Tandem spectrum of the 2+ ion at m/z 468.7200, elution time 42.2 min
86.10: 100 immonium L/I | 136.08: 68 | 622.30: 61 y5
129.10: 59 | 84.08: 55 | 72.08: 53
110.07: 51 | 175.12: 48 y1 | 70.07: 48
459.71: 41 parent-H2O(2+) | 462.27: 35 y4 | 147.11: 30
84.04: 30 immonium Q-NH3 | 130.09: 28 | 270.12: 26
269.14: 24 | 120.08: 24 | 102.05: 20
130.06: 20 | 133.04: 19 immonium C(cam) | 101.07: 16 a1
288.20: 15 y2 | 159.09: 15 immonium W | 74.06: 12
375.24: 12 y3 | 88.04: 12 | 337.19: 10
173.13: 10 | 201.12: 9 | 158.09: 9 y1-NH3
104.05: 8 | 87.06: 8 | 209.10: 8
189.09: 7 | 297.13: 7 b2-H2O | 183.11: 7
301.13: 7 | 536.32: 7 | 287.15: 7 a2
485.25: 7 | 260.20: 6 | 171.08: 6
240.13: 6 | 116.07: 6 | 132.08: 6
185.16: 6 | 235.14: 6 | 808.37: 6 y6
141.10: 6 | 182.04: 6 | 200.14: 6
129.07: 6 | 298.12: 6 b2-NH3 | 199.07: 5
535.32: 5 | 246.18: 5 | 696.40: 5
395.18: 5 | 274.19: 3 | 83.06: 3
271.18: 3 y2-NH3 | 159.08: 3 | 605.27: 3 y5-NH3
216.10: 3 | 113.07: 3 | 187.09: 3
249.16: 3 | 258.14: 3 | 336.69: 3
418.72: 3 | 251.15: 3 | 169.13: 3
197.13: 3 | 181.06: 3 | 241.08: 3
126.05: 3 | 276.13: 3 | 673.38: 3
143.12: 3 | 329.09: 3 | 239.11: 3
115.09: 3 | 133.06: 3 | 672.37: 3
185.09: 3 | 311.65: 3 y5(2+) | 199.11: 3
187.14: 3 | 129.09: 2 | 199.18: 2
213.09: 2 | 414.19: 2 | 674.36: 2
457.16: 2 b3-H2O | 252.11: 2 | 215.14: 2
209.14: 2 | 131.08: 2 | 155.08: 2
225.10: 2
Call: QWC(cam)SSLR [0.99]
Molecular formula: C39H61N13O12S | Precursor mass error: -3.1 ppm | Cleavages seen: 6 of 6 | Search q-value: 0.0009 | Residues whose order the peaks leave open: none

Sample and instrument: Species: Mytilus edulis. Experimental condition: material: digestive gland mitochondria; extract: phosphoprotein enrichment; treatment: normoxic control. For digestion, trypsin was used. Instrument of acquisition: Q Exactive.